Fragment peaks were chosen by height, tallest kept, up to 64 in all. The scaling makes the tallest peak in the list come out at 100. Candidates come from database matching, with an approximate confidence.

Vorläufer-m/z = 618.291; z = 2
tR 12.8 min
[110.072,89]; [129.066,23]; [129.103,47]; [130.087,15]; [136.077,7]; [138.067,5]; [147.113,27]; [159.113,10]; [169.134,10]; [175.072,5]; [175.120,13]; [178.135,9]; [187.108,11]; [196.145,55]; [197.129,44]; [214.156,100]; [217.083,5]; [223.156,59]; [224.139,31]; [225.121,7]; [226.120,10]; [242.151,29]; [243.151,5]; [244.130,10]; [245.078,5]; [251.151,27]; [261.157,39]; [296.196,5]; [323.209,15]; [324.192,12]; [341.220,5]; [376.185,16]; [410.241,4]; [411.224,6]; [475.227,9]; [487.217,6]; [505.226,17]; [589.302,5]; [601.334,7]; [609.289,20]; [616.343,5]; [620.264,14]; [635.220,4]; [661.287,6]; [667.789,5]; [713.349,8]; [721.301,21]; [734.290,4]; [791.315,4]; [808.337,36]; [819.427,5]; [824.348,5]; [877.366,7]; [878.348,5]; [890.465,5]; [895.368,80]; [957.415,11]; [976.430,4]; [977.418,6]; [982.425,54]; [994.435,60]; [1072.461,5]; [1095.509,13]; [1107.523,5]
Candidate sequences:
1) QIVSSTDEDNK - firm, 99%
Molecular formula: C49H82N14O23
Calculated mass: 1234.5677 Da
Observed mass: 1234.567 Da
Stretches of unproven order: T6-D7
Explained peaks: y1 = 147.11 | y2 = 261.16 | y3 = 376.19 | y4 = 505.23 | y6 = 721.30 | y7 = 808.34 | y8 = 895.37 | y9 = 994.44 | y10 = 1107.52 | b2 = 242.15 | b3 = 341.22 | y1-H2O = 129.10 | y1-NH3 = 130.09 | y2-NH3 = 244.13 | y4-H2O = 487.22 | y7-NH3 = 791.32 | y8-H2O = 877.37 | y8-NH3 = 878.35 | y9-H2O = 976.43 | y9-NH3 = 977.42 | b2-H2O = 224.14 | b2-NH3 = 225.12 | b3-H2O = 323.21 | b3-NH3 = 324.19 | b4-H2O = 410.24 | b4-NH3 = 411.22 | b7-H2O = 713.35 | b9-H2O = 957.42 | a2 = 214.16 | parent-H2O^2 = 609.29 | int VS-CO = 159.11 | int SS = 175.07 | int VS = 187.11 | int TD = 217.08 | int DE = 245.08

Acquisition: Digestion protease: trypsin. Ions fragmented via HCD.